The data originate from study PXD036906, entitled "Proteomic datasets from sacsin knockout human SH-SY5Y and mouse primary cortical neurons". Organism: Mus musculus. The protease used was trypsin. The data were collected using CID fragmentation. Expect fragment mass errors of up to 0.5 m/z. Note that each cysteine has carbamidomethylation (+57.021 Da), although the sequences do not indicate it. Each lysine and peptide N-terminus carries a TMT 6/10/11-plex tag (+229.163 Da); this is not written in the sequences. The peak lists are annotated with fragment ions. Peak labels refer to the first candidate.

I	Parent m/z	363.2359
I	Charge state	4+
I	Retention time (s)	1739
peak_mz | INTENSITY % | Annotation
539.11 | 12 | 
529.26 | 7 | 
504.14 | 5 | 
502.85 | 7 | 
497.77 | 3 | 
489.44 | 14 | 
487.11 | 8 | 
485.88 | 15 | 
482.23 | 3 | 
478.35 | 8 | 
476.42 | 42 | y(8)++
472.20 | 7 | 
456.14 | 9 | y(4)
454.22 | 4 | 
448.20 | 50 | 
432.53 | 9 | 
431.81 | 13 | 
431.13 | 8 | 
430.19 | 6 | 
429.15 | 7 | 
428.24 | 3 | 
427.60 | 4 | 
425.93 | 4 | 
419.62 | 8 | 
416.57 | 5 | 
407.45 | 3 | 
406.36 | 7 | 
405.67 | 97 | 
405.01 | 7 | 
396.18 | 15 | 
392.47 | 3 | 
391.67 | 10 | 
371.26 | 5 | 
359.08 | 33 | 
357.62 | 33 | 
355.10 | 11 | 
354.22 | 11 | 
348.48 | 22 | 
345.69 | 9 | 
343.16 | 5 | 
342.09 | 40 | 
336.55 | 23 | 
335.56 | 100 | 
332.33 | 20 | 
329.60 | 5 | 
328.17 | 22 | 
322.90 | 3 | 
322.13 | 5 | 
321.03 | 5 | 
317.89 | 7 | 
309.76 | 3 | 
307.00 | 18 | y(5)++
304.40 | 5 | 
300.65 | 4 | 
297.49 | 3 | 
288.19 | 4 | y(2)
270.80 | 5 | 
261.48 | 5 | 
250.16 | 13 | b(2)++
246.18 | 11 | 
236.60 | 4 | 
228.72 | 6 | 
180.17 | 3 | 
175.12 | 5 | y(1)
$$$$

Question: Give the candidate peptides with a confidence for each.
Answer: LRPLERPALR - 99%

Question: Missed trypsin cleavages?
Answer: No.

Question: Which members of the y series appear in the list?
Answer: y1, y2, y4, y5 and y8.

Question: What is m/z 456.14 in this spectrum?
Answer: m/z 456.14: y(4), the last 4 residues (PALR), charge 1+.